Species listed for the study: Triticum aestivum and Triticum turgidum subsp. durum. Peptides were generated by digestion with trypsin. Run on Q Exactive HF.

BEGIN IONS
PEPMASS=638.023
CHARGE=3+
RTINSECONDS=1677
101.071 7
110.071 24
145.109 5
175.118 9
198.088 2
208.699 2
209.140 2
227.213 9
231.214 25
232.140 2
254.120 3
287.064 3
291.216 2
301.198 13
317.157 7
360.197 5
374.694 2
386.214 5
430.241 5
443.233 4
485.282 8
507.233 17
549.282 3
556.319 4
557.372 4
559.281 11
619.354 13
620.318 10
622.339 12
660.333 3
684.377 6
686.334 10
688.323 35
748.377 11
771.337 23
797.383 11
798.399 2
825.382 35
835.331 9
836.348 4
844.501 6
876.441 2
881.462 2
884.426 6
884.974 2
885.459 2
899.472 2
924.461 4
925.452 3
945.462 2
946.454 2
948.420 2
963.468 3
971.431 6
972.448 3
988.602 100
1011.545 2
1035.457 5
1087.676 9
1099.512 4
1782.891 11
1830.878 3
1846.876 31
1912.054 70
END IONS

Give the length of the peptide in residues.
A total of 14 residues.

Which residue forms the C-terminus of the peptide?
R, arginine.

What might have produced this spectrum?
1. [iTRAQ4plex]-GDLEEHVPK[iTRAQ4plex]PYLAR - secure, 99%

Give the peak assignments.
y7 988.602
prec 1912.054
b6 825.382
b5 688.323
imm. H 110.071
y5 619.354
b4 559.281
y1 175.118
y8 1087.676
b2 317.157
tag ion 145.109
b3 430.241
b7 924.461
a5 660.333
Another precursor seems to contribute: [iTRAQ4plex]-SQM[Oxidation]LQQSIC[Methylthio]HVM[Oxidation]QR (3+), giving b2 360.197, b3 507.233, y4 549.282, b4 620.318, y5 686.334, b5 748.377, y6 835.331, y7 948.420, b7 963.468, y8 1035.457